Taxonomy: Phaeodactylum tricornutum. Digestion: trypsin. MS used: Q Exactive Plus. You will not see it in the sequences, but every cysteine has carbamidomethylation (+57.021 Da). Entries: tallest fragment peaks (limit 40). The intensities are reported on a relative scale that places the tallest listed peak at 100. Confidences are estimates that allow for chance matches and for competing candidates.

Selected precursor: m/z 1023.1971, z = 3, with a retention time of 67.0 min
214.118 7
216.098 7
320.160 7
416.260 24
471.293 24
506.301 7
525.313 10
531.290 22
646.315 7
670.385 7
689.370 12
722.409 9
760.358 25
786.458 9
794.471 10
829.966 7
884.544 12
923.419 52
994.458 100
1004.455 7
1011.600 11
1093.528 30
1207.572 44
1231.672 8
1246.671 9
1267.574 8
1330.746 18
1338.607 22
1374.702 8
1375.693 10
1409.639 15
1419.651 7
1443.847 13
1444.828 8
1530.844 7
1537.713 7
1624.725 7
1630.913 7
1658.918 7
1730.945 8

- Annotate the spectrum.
  214.118 -> int. NV; 216.098 -> int. SGA; 320.160 -> b3; 416.260 -> y3; 531.290 -> y4; 646.315 -> y5; 722.409 -> b13^2; 760.358 -> y6; 829.966 -> b16^2; 884.544 -> b8; 923.419 -> y7; 994.458 -> y8; 1093.528 -> y9; 1207.572 -> y10; 1231.672 -> b11; 1330.746 -> b12; 1338.607 -> y11; 1374.702 -> y25^2; 1409.639 -> y12; 1443.847 -> b13; 1530.844 -> b14; 1537.713 -> y14; 1624.725 -> y15; 1658.918 -> b16

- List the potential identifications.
  VGYPVLVRPSYVLSGAAMNVAYNDDQLR (0.99)